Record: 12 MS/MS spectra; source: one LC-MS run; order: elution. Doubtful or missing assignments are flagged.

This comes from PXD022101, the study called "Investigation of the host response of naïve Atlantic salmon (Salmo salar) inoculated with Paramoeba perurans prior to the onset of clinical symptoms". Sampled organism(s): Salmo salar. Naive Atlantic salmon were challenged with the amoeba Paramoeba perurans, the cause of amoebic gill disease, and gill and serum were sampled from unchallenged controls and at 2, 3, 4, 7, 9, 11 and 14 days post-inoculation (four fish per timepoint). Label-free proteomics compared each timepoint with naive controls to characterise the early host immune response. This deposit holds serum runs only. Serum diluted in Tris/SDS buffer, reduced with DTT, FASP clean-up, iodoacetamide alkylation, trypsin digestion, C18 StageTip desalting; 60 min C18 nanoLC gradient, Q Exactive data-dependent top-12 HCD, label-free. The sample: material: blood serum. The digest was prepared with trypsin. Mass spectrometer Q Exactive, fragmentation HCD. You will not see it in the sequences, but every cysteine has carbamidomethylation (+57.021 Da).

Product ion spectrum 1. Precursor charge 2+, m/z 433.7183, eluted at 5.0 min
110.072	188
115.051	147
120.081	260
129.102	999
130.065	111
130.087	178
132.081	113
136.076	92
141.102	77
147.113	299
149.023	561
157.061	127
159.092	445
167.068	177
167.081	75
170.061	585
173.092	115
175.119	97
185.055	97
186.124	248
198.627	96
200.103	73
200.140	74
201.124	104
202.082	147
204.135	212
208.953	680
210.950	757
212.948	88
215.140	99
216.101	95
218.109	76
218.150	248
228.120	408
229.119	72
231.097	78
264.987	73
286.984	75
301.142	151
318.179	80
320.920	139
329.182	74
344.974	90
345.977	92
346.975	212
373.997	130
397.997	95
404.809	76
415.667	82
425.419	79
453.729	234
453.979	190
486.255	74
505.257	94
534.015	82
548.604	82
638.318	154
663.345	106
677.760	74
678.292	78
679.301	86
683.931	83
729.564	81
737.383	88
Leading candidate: not identified

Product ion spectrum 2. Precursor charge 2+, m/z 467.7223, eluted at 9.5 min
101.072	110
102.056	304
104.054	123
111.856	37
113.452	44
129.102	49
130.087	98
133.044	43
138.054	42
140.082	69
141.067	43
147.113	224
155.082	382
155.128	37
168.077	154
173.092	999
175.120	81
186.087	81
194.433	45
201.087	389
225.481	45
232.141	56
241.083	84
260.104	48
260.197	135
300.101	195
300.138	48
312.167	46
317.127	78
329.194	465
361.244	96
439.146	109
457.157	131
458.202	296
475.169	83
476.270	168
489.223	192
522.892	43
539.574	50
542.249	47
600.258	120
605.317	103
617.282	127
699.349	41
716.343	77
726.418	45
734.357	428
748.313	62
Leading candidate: AEEEDTIK (probable, 95%)
Modified residues: none
Matched intensity: 47%
Peak identities:
mz,ion
102.056,imm(E)
129.102,y1-H2O
130.087,y1-NH3
147.113,y1
173.092,a2
201.087,b2
260.197,y2
361.244,y3
475.169,int(EEDT)
476.270,y4
605.317,y5
716.343,y6-H2O
734.357,y6

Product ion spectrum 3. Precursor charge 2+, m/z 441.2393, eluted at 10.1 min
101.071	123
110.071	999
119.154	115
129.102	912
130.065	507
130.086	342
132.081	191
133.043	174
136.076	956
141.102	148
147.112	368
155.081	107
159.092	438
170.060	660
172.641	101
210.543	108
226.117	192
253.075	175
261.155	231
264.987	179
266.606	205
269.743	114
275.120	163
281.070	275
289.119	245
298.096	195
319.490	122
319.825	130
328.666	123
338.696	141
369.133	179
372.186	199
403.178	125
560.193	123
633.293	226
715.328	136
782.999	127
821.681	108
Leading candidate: unidentified

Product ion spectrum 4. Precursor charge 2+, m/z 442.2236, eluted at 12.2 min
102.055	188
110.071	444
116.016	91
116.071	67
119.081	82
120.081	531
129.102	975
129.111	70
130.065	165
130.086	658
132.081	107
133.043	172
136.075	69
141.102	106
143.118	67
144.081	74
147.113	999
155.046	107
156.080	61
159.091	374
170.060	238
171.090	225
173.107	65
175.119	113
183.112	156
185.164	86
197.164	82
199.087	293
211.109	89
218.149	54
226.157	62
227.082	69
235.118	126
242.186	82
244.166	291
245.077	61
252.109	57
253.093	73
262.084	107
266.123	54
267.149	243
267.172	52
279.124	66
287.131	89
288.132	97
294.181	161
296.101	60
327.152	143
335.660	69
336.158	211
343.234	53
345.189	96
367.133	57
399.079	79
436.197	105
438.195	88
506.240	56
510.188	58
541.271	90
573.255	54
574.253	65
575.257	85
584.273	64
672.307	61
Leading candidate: unknown

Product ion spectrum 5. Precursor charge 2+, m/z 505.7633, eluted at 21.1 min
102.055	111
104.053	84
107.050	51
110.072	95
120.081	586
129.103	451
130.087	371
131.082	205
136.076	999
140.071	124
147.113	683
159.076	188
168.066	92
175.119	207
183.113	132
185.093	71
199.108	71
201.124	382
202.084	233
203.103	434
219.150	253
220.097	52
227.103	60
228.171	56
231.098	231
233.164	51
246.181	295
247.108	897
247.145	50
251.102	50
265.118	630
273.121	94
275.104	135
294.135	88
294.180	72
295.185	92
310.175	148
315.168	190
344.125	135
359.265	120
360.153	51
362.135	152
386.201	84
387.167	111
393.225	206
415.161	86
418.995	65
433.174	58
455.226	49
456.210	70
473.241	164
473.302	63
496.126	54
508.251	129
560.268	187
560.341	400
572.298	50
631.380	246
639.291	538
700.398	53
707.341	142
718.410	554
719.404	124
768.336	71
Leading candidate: EYSASNLVK (confident, 98%)
Modified residues: none
Matched intensity: 44%
Peak identities:
mz,ion
102.055,a1
129.103,y1-H2O
130.087,y1-NH3
136.076,imm(Y)
147.113,y1
228.171,y2-H2O
246.181,y2
265.118,a2
273.121,int(ASN)
275.104,b2-H2O
315.168,int(SNL)
359.265,y3
360.153,int(SASN)
362.135,b3-H2O
386.201,int(ASNL)
433.174,b4-H2O
560.341,y5
631.380,y6
700.398,y7-H2O
718.410,y7

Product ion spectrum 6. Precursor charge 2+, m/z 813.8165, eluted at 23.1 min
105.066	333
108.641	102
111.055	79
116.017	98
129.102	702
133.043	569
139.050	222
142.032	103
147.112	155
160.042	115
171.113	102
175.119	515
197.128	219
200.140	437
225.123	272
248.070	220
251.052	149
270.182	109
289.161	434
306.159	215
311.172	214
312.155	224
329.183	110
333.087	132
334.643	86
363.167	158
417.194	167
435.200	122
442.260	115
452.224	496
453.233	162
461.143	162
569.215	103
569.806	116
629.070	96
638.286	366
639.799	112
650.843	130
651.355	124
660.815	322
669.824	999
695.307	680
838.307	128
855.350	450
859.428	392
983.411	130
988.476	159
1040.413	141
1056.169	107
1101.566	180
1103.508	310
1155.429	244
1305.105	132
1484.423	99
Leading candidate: not identified

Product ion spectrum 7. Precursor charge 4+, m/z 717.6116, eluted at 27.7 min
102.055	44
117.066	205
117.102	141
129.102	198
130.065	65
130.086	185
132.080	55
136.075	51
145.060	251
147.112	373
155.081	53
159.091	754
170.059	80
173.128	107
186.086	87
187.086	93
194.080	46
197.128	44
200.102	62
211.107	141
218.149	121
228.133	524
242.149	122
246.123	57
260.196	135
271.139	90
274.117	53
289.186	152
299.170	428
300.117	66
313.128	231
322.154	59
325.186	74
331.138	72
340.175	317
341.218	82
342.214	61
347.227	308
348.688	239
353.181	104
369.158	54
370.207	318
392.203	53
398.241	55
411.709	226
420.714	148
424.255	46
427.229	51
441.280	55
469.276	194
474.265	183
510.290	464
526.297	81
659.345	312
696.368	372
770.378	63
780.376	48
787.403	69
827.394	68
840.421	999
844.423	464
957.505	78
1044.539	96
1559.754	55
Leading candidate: LM(ox)NAYSKVQAAVGPM(ox)TESLGQGQGQAAK (likely, 75%); or LNM(ox)AYSKVQAAVGPM(ox)TESLGQGQGQAAK (unlikely, 10%)
Peak identities, taking the likeliest candidate:
mz,ion
102.055,imm(E)
129.102,y1-H2O
130.086,y1-NH3
136.075,imm(Y)
147.112,y1
197.128,b2-CH4SO
218.149,y2
228.133,int(AVG)
242.149,int(AAV)
271.139,int(QAA)
289.186,y3
299.170,int(VQA)
325.186,int(AVGP)
370.207,int(VQAA)
474.265,y5
659.345,y7
770.378,y8-NH3
787.403,y8
827.394,y9-NH3
844.423,y9
957.505,y10
1044.539,y11

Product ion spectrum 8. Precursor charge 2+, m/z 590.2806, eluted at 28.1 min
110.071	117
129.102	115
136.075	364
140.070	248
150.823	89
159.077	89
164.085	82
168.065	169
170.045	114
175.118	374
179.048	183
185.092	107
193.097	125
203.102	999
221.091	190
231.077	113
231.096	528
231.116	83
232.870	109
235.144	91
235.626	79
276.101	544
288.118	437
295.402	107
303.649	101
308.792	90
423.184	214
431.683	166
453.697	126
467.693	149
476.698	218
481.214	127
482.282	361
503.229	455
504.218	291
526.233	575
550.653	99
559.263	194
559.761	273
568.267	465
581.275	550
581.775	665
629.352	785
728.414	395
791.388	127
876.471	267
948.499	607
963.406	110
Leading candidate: no confident match

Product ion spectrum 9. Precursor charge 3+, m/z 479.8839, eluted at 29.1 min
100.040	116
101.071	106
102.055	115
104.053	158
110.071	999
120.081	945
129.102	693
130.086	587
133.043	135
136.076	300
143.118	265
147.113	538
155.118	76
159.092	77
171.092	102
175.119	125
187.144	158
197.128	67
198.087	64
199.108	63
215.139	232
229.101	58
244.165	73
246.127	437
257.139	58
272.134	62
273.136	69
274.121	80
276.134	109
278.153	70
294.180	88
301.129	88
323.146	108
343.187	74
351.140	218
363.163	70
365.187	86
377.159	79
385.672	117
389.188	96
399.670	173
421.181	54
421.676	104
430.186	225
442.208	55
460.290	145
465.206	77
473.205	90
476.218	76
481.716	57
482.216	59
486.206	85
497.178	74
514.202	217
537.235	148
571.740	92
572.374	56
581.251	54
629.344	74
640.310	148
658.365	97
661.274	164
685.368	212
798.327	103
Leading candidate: no confident match

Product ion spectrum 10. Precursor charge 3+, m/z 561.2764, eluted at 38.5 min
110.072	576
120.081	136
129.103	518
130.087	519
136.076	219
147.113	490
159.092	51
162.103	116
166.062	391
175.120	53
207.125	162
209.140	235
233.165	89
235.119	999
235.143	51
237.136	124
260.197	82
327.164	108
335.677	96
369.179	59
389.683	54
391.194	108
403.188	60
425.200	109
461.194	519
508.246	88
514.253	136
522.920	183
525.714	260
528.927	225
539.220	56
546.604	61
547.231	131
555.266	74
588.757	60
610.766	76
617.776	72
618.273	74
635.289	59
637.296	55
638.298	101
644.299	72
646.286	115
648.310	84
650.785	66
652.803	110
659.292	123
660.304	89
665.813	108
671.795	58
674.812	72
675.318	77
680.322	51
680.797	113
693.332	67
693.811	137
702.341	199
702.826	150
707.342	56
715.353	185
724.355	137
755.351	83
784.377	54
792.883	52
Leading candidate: not identified

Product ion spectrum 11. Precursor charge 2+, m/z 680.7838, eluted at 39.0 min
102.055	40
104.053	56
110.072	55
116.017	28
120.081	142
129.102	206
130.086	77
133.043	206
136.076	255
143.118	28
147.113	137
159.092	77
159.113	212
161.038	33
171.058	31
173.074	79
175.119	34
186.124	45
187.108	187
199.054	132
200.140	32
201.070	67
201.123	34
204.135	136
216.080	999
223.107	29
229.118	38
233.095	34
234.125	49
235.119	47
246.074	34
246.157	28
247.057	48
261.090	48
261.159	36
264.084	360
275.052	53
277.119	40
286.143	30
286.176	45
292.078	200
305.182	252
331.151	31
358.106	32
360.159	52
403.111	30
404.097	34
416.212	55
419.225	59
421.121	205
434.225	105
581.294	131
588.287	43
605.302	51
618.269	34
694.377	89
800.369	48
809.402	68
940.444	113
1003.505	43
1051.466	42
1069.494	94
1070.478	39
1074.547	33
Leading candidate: unassigned
A peptide near this m/z would explain some peaks: CMEMNLFETGK, 2+, precursor 680.29. Ions: y1 147.113, y2 204.135, b2 292.078, y3 305.182, b3 421.121, y4 434.225, y5 581.294, y6 694.377

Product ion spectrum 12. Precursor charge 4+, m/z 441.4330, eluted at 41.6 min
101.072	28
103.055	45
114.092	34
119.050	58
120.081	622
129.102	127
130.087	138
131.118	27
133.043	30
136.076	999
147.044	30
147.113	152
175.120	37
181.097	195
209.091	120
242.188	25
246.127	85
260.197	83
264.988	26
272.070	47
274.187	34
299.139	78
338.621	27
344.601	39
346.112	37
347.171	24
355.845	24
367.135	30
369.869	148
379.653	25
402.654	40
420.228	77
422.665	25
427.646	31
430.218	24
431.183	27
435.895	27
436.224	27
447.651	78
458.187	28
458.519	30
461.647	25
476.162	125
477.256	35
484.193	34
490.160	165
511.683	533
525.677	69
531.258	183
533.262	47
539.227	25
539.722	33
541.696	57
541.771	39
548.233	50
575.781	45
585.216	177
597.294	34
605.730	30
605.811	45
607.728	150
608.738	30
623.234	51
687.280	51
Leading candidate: none found